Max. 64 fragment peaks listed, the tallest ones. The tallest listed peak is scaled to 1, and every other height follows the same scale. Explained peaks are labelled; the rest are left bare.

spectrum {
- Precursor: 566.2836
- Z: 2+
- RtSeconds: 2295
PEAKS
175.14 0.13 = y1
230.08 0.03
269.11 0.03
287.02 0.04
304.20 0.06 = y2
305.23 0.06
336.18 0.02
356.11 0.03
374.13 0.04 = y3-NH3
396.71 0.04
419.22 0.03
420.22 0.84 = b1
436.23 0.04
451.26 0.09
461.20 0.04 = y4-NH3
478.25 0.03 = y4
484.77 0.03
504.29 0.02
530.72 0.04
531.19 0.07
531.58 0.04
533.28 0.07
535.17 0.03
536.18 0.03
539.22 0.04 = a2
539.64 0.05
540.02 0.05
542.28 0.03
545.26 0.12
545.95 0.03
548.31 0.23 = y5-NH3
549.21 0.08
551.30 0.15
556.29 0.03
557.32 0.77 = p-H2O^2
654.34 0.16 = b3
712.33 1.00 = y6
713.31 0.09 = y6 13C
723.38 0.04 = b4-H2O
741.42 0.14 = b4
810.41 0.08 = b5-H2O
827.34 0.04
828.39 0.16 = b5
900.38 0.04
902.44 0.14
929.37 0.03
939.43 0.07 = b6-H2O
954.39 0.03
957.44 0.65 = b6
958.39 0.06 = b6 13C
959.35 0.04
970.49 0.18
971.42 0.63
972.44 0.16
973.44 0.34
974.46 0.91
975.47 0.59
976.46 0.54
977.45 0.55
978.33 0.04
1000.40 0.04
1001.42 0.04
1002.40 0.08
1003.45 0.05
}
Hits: {"(tmtpro)-DFSSSER": 0.99}
Molecular formula: C41[13C]7H75N11[15N]2O18; Calculated monoisotopic mass: 1130.5529 Da; Precursor error: -0.2 ppm; Bonds covered: 5 of 6; Species: Streptomyces formicae; Neutral mass: 1130.553 Da; Order taken from the database: F2-S3

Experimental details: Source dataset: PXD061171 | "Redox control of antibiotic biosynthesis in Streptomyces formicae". The biological source of the sample is Streptomyces formicae. Conditions of this sample: material: whole-cell biomass; medium: SFM agar; time: 5 days growth. Protease: trypsin. Mass spectrometer Orbitrap Eclipse, fragmentation CID. Fragments were measured at unit resolution, so match them within 0.5 m/z.